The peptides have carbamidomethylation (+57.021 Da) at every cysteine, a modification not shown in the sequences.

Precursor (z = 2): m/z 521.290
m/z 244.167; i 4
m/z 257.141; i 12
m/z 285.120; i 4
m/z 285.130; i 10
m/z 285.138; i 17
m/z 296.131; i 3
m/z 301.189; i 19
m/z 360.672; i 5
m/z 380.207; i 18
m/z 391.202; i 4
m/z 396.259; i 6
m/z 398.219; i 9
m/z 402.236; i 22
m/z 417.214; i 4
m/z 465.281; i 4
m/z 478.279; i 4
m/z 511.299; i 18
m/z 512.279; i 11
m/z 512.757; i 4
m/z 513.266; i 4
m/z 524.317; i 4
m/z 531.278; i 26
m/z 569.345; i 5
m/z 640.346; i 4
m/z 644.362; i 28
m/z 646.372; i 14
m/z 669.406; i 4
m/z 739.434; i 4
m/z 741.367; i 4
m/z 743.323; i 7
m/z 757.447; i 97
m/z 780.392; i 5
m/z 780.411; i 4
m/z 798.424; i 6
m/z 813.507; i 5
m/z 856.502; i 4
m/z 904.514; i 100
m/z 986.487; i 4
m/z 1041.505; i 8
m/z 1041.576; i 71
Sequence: HFLIETGPK (99%)
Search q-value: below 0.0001
Observed mass: 1040.565 Da
Residues the ladder does not order: P8-K9
Assigned peaks:
244.167	y2
257.141	a2
285.138	b2
301.189	y3
380.207	b3-H2O
398.219	b3
402.236	y4
511.299	b4
512.279	parent-H2O²⁺
513.266	y5-H2O
531.278	y5
640.346	b5
644.362	y6
739.434	y7-H2O
757.447	y7
780.411	b7-H2O
798.424	b7
904.514	y8
1041.576	parent

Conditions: The sample material stems from Mus musculus. Conditions of this sample: material: bone marrow myeloma cells; treatment: immunoprecipitation with anti-YBX1 antibody; extract: YBX1 immunoprecipitate, in-gel trypsin digest. The digest was prepared with trypsin. The peptide ions were fragmented by CID; the mass spectrometer was Q Exactive HF.